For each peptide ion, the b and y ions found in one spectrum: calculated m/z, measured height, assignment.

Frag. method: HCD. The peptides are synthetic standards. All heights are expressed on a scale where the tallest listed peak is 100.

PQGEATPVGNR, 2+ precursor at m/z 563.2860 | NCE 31
[
175.12 / 10 "y1";
226.12 / 56 "b2";
283.14 / 12 "b3";
346.18 / 13 "y3";
412.18 / 19 "b4";
514.76 / 9 "y10^2";
542.30 / 48 "y5";
643.35 / 17 "y6";
714.39 / 23 "y7";
843.43 / 12 "y8";
900.45 / 100 "y9";
1028.51 / 17 "y10"
]

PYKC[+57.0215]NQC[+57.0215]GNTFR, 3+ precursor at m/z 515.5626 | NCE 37
[
175.12 / 35 "y1";
261.12 / 13 "b2";
322.19 / 12 "y2";
332.15 / 4 "b5^2";
396.18 / 5 "b6^2";
423.24 / 21 "y3";
537.28 / 23 "y4";
549.25 / 16 "b4";
594.30 / 100 "y5";
642.78 / 22 "y10^2";
663.29 / 10 "b5";
724.31 / 10 "y11^2";
754.33 / 75 "y6";
882.39 / 13 "y7";
996.43 / 27 "y8";
1156.46 / 50 "y9"
]

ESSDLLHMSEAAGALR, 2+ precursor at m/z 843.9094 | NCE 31
[
175.12 / 17 "y1";
217.08 / 4 "b2";
416.26 / 5 "y4";
419.14 / 18 "b4";
487.30 / 4 "y5";
521.76 / 46 "y10^2";
532.22 / 17 "b5";
558.34 / 19 "y6";
634.84 / 5 "y12^2";
645.31 / 6 "b6";
735.87 / 5 "y14^2";
774.41 / 72 "y8";
782.37 / 12 "b7";
905.45 / 95 "y9";
1042.51 / 100 "y10";
1155.59 / 27 "y11";
1268.68 / 5 "y12"
]

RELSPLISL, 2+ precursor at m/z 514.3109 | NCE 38
[
132.10 / 35 "y1";
219.13 / 69 "y2";
243.64 / 1 "b4^2";
286.15 / 2 "b2";
292.16 / 5 "b5^2";
332.22 / 1 "y3";
348.71 / 1 "b6^2";
399.24 / 3 "b3";
448.76 / 1 "b8^2";
486.27 / 38 "b4";
542.35 / 1 "y5";
583.32 / 4 "b5";
696.40 / 100 "b6";
742.47 / 1 "y7";
809.49 / 17 "b7";
896.52 / 3 "b8"
]

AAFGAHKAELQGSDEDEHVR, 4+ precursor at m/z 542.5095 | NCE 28
[
143.08 / 20 "b2";
175.12 / 7 "y1";
206.13 / 4 "y3^2";
219.11 / 2 "y5^3";
270.65 / 16 "y4^2";
274.19 / 7 "y2";
290.15 / 3 "b3";
328.16 / 6 "y5^2";
347.17 / 4 "b4";
391.17 / 3 "y10^3";
392.68 / 7 "y6^2";
411.25 / 8 "y3";
428.87 / 4 "y11^3";
442.22 / 8 "b9^2";
450.20 / 4 "y7^2";
493.71 / 7 "y8^2";
498.77 / 5 "b10^2";
522.22 / 36 "y9^2";
538.26 / 29 "y14^3";
540.29 / 7 "y4";
555.27 / 3 "b6";
562.80 / 5 "b11^2";
583.94 / 16 "y15^3";
586.25 / 10 "y10^2";
586.26 / 10 "b17^3";
607.62 / 13 "y16^3";
626.63 / 71 "y17^3";
642.79 / 9 "y11^2";
655.32 / 8 "y5";
675.65 / 100 "y18^3";
692.34 / 10 "b14^2";
699.33 / 14 "y19^3";
707.32 / 3 "y12^2";
742.83 / 5 "y13^2";
756.86 / 4 "b15^2";
784.36 / 5 "y6";
806.88 / 6 "y14^2";
814.37 / 13 "b16^2";
878.89 / 3 "b17^2";
883.44 / 3 "b9";
899.39 / 6 "y7";
986.42 / 4 "y8";
1043.44 / 13 "y9"
]

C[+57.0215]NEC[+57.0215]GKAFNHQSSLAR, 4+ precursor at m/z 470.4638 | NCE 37
[
175.12 / 35 "y1";
246.16 / 17 "y2";
275.08 / 5 "b2";
359.24 / 10 "y3";
399.71 / 23 "y7^2";
404.12 / 5 "b3";
446.27 / 25 "y4";
456.74 / 5 "y8^2";
530.27 / 6 "y9^2";
533.30 / 100 "y5";
565.79 / 19 "y10^2";
658.35 / 11 "y12^2";
661.36 / 51 "y6";
738.36 / 5 "y13^2";
798.42 / 15 "y7";
912.46 / 3 "y8";
1059.53 / 5 "y9"
]

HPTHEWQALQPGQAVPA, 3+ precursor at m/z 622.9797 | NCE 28
[
187.11 / 100 "y2";
235.12 / 2 "b2";
286.18 / 2 "y3";
458.71 / 4 "b7^2";
494.23 / 9 "b8^2";
550.77 / 7 "b9^2";
614.80 / 34 "b10^2";
691.83 / 4 "b12^2";
755.86 / 13 "b13^2";
791.38 / 29 "b14^2";
840.92 / 8 "b15^2";
987.44 / 2 "b8";
1100.53 / 8 "b9";
1228.59 / 31 "b10"
]

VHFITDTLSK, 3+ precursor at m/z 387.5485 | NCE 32
[
147.11 / 36 "y1";
224.64 / 1 "y4^2";
234.14 / 72 "y2";
237.13 / 74 "b2";
299.67 / 3 "b5^2";
347.23 / 27 "y3";
384.20 / 100 "b3";
448.28 / 23 "y4";
497.29 / 17 "b4";
563.30 / 23 "y5";
598.33 / 3 "b5";
664.35 / 5 "y6";
713.36 / 4 "b6"
]

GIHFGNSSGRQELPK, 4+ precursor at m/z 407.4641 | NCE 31
[
122.59 / 1 "y2^2";
147.11 / 29 "y1";
171.11 / 4 "b2";
244.17 / 100 "y2";
256.63 / 1 "b5^2";
308.17 / 34 "b3";
313.66 / 2 "b6^2";
334.52 / 1 "y9^3";
357.17 / 2 "b7^2";
357.25 / 10 "y3";
385.73 / 2 "y6^2";
414.24 / 70 "y7^2";
455.24 / 9 "b4";
457.76 / 59 "y8^2";
486.25 / 5 "y13^3";
494.25 / 2 "b14^3";
501.27 / 39 "y9^2";
507.25 / 2 "b10^2";
512.26 / 21 "b5";
586.80 / 3 "y11^2";
614.35 / 2 "y5";
626.30 / 11 "b6";
635.80 / 3 "b12^2";
660.34 / 2 "y12^2";
713.34 / 3 "b7"
]

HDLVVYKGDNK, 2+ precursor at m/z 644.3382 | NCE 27
[
147.11 / 7 "y1";
253.09 / 100 "b2";
261.16 / 42 "y2";
366.18 / 31 "b3";
376.18 / 2 "y3";
433.20 / 19 "y4";
465.25 / 40 "b4";
514.26 / 3 "b9^2";
561.30 / 19 "y5";
564.31 / 30 "b5";
571.29 / 11 "b10^2";
575.81 / 16 "y10^2";
724.36 / 33 "y6";
727.38 / 16 "b6";
823.43 / 49 "y7";
855.47 / 9 "b7";
922.50 / 36 "y8";
1027.52 / 32 "b9";
1035.58 / 68 "y9";
1150.61 / 52 "y10"
]

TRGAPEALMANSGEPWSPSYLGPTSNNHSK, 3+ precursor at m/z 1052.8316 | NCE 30
[
386.21 / 14 "b4";
599.29 / 9 "y5";
600.30 / 14 "b12^2";
612.31 / 13 "b6";
683.35 / 13 "b7";
686.32 / 14 "y6";
701.34 / 14 "y13^2";
796.43 / 27 "b8";
878.41 / 9 "b17^2";
884.42 / 28 "y8";
886.42 / 18 "y16^2";
927.47 / 20 "b9";
941.44 / 61 "y9";
998.51 / 17 "b10";
1054.53 / 32 "y10";
1112.55 / 13 "b11";
1199.58 / 9 "b12";
1256.61 / 11 "b13";
1385.65 / 100 "b14";
1401.68 / 62 "y13";
1488.71 / 18 "y14"
]

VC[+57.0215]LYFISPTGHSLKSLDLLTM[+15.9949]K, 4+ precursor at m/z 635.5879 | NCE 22
[
147.11 / 5 "y1";
260.11 / 67 "b2";
373.19 / 29 "b3";
536.25 / 7 "b4";
552.97 / 32 "y15^3";
581.98 / 21 "y16^3";
619.68 / 18 "y17^3";
668.70 / 43 "y18^3";
683.32 / 12 "b5";
701.39 / 8 "y12^2";
723.05 / 60 "y19^3";
736.39 / 6 "y6";
760.75 / 100 "y20^3";
780.43 / 13 "y14^2";
796.41 / 13 "b6";
798.41 / 7 "b21^3";
814.09 / 26 "y21^3";
828.95 / 29 "y15^2";
872.47 / 32 "y16^2";
883.44 / 8 "b7";
929.01 / 14 "y17^2";
1002.55 / 15 "y18^2"
]